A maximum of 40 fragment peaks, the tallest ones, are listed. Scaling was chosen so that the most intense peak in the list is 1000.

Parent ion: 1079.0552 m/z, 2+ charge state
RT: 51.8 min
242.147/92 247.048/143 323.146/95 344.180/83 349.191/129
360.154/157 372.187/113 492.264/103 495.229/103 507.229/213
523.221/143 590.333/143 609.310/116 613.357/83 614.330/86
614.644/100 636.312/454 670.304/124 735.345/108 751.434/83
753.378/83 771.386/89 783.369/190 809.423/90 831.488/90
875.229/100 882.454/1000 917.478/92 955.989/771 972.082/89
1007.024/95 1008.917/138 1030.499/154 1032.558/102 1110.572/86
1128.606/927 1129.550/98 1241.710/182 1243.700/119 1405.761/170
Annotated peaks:
ion	m/z
y5	590.333
y10	1128.606
y15++	882.454
y16++ +F	955.989
b6-H2O	735.345
internal-PFD	360.154
internal-PFDY	523.221
Putative peptide: FVFPFDYLPAEQLC[+57.0215]LVAK
Chance of being right: 90%
Calculated mass: 2156.1016 Da | Precursor error: -2.7 ppm | Share of listed intensity explained: 44% | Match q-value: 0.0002 | Precursor neutral mass: 2156.096 Da | Stretches of unproven order: F1-V2, P4-L8, P9-L13, C14-K18

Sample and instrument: The sample was sourced from Ovis aries. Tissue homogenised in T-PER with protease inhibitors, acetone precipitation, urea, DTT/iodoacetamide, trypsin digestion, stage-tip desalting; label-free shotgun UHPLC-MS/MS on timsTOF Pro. Digestion was done with trypsin. The peptides were measured on timsTOF Pro.